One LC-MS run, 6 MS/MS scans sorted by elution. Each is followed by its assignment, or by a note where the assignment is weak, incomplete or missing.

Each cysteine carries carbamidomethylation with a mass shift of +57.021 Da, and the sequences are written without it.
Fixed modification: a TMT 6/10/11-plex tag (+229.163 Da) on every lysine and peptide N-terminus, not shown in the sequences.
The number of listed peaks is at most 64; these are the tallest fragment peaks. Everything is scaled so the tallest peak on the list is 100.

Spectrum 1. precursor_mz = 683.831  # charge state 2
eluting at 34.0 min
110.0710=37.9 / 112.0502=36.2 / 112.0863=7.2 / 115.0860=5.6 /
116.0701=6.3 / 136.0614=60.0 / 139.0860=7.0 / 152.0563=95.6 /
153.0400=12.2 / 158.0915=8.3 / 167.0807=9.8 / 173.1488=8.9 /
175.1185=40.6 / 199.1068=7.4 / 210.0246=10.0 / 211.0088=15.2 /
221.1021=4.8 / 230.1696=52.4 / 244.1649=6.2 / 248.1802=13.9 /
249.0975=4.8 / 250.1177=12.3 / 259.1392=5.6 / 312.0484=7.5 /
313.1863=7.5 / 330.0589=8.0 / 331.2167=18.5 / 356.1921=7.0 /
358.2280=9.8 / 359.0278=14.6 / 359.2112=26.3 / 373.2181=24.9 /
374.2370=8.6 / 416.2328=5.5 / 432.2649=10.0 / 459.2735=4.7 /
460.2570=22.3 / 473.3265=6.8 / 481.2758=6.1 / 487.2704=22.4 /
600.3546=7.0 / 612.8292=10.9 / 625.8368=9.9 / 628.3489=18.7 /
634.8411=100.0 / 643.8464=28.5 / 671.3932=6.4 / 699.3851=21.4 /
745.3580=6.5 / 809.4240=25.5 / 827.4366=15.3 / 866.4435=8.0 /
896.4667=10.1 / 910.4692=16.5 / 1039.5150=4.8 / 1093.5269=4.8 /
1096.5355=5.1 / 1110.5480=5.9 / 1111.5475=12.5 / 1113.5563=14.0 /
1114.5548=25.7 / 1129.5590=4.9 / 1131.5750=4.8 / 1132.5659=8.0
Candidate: ETPAAQS[Phospho]PTR (0.99)
PTMs: phosphorylation on S7
Bonds covered: 7 of 9
Identified fragments:
175.1185,y1
373.2181,y3
359.2112,b1
460.2570,b2
628.3489,b4
699.3851,b5
827.4366,b6
158.0915,y1-NH3
259.1392,y2-NH3
356.1921,y3-NH3
910.4692,y9-H3PO4
896.4667,b7-H3PO4
331.2167,a1
432.2649,a2
600.3546,a4
671.3932,a5
634.8411,p-H3PO4++
112.0863,imm(R-NH3)
230.1696,cleaved tag

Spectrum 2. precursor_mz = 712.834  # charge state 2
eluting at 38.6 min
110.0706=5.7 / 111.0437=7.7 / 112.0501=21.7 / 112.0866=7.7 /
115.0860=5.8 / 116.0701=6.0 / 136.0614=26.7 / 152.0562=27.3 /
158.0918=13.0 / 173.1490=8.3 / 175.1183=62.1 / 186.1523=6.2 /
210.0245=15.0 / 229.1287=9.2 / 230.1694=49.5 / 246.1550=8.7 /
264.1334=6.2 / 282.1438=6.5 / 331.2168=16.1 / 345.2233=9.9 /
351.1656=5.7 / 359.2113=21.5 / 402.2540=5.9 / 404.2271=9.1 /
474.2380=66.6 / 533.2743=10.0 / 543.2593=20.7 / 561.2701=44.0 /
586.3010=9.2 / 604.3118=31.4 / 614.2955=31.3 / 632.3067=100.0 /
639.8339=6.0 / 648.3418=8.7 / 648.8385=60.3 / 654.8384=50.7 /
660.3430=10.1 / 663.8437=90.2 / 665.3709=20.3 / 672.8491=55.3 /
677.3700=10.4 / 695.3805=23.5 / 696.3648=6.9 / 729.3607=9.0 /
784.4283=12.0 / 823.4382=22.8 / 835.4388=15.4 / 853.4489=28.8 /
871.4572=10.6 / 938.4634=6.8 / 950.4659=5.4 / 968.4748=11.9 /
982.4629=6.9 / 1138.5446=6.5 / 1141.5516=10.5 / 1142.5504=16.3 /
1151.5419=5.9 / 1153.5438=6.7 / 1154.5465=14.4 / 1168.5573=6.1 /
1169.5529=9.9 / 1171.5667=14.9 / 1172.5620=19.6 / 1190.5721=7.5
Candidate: EDSAPPSS[Phospho]VAR (0.60) / EDSAPPS[Phospho]SVAR (0.40)
The fragments leave the site open.
Identified fragments (first sequence):
175.1183,y1
246.1550,y2
345.2233,y3
359.2113,b1
474.2380,b2
561.2701,b3
632.3067,b4
729.3607,b5
158.0918,y1-NH3
229.1287,y2-NH3
695.3805,y7-H3PO4
853.4489,y9-H3PO4
968.4748,y10-H3PO4
543.2593,b3-H2O
614.2955,b4-H2O
982.4629,b8-H3PO4
331.2168,a1
533.2743,a3
604.3118,a4
663.8437,p-H3PO4++
264.1334,internal PPS-H2O
282.1438,internal PPS
112.0866,imm(R-NH3)
230.1694,cleaved tag

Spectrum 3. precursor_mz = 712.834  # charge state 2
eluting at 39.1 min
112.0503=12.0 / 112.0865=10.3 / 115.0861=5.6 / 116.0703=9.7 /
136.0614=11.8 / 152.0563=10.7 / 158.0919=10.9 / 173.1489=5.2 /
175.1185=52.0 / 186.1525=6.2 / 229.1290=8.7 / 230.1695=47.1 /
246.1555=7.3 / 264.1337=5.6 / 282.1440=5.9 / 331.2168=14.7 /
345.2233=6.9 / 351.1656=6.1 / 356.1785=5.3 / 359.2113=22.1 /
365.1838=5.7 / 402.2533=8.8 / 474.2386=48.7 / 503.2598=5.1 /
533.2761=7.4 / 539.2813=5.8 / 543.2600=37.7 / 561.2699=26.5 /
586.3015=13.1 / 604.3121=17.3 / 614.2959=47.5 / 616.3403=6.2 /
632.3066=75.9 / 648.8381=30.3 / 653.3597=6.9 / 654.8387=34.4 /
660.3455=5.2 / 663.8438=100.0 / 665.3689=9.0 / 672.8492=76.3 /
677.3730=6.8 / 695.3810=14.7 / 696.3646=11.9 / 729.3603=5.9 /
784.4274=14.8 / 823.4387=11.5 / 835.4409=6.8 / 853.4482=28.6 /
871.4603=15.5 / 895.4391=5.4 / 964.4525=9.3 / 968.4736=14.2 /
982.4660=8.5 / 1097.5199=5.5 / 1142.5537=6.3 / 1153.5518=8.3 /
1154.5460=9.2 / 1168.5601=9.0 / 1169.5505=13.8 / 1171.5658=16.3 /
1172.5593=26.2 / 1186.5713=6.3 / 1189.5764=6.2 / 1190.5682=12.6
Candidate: EDSAPPS[Phospho]SVAR (0.55) / EDSAPPSS[Phospho]VAR (0.45)
The fragments leave the site open.
Identified fragments (first sequence):
175.1185,y1
246.1555,y2
345.2233,y3
359.2113,b1
474.2386,b2
561.2699,b3
632.3066,b4
729.3603,b5
158.0919,y1-NH3
229.1290,y2-NH3
695.3810,y7-H3PO4
853.4482,y9-H3PO4
968.4736,y10-H3PO4
543.2600,b3-H2O
614.2959,b4-H2O
895.4391,b7-H3PO4
982.4660,b8-H3PO4
331.2168,a1
533.2761,a3
604.3121,a4
663.8438,p-H3PO4++
112.0865,imm(R-NH3)
230.1695,cleaved tag

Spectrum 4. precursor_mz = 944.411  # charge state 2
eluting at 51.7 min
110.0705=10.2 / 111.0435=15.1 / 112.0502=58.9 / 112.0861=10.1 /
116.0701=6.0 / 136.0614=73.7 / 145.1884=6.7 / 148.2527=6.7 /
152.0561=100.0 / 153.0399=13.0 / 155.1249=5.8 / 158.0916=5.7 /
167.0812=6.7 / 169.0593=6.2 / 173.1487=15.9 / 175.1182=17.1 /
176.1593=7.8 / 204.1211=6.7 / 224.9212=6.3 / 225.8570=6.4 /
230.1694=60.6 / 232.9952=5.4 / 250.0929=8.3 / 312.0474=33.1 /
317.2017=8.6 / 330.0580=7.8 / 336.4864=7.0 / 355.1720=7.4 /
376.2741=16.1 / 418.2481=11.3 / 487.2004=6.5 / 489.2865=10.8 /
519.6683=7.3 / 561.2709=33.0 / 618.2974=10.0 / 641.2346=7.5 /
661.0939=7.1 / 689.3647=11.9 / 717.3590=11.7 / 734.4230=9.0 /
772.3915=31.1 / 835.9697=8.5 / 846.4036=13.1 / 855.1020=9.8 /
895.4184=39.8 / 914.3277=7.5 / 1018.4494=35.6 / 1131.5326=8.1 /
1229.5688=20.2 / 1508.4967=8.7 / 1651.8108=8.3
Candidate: SEDGVEGDLGETQS[Phospho]R (0.60) / SEDGVEGDLGET[Phospho]QSR (0.35)
The fragments leave the site open.
Identified fragments (first sequence):
175.1182,y1
317.2017,b1
561.2709,b3
618.2974,b4
717.3590,b5
846.4036,b6
1018.4494,b8
1131.5326,b9
158.0916,y1-NH3
772.3915,y7-H3PO4
1229.5688,y12-H3PO4
418.2481,a2
689.3647,a5
895.4184,p-H3PO4++
112.0861,imm(R-NH3)
230.1694,cleaved tag

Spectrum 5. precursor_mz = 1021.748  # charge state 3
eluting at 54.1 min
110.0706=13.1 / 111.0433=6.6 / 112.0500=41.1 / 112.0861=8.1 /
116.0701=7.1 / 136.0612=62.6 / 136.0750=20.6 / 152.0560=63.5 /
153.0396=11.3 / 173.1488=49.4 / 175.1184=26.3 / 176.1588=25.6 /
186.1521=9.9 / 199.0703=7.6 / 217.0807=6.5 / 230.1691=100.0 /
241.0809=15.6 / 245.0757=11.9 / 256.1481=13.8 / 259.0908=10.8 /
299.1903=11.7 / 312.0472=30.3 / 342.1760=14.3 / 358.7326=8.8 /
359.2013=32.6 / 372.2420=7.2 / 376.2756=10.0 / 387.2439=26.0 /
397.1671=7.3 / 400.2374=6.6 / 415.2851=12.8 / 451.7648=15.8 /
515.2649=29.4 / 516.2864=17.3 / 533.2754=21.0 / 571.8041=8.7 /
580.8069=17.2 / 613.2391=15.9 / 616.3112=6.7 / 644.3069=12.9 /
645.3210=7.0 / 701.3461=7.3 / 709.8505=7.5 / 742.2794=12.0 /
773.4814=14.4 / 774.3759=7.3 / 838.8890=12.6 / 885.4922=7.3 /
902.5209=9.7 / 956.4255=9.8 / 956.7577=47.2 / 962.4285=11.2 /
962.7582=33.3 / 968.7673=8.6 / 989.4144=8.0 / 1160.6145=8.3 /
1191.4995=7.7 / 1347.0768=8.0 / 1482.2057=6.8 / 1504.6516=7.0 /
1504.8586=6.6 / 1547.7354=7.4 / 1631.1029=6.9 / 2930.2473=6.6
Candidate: S[Phospho]TDEY[Phospho]SEADEEEEEEEGKPSR (0.55) / S[Phospho]TDEYS[Phospho]EADEEEEEEEGKPSR (0.40)
The fragments leave the site open.
Identified fragments (first sequence):
175.1184,y1
359.2013,y3
358.7326,y4++
773.4814,y5
387.2439,y5++
902.5209,y6
451.7648,y6++
516.2864,y7++
1160.6145,y8
580.8069,y8++
645.3210,y9++
709.8505,y10++
1547.7354,y11
774.3759,y11++
838.8890,y12++
397.1671,b1
613.2391,b3
742.2794,b4
342.1760,y3-NH3
885.4922,y6-NH3
571.8041,y8-H2O++
400.2374,b2-H3PO4
515.2649,b3-H3PO4
644.3069,b4-H3PO4
112.0861,imm(R-NH3)
136.0750,imm(Y)
230.1691,cleaved tag

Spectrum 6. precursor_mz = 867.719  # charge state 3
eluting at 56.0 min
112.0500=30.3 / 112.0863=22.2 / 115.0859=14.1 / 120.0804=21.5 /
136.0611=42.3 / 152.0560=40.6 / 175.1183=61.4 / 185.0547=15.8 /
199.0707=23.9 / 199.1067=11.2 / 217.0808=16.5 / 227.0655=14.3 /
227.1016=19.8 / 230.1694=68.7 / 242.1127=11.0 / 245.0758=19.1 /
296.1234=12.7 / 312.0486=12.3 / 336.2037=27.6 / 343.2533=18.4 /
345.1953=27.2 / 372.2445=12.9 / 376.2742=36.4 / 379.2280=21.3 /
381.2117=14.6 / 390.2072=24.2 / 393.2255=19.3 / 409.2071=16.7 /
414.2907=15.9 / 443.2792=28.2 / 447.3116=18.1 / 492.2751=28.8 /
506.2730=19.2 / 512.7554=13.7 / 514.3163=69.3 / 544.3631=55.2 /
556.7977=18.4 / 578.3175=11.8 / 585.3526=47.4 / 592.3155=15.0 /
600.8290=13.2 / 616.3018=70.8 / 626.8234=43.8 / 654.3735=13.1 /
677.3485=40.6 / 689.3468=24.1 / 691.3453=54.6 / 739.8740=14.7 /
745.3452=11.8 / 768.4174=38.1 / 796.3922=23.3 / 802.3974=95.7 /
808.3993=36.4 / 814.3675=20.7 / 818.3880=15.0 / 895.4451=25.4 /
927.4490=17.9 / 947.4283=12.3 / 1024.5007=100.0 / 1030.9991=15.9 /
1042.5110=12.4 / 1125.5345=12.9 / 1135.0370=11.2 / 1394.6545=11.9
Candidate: DGLRNPETAS[Phospho]EPLS[Phospho]EPESQR (0.99)
PTMs: phosphorylation on S10 and phosphorylation on S14
Bonds covered: 10 of 19
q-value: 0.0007
Identified fragments:
175.1183,y1
390.2072,y3
616.3018,y5
745.3452,y6
345.1953,b1
336.2037,b4++
393.2255,b5++
506.2730,b7++
556.7977,b8++
592.3155,b9++
814.3675,y7-H3PO4
927.4490,y8-H3PO4
1024.5007,y9-H3PO4
512.7554,y9-H3PO4++
654.3735,b4-NH3
768.4174,b5-NH3
626.8234,b10-H3PO4++
691.3453,b11-H3PO4++
739.8740,b12-H3PO4++
112.0863,imm(R-NH3)
230.1694,cleaved tag

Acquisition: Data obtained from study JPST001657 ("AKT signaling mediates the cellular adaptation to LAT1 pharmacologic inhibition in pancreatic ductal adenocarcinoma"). Material from Homo sapiens was analysed. For digestion, trypsin was used. Measured on Q Exactive.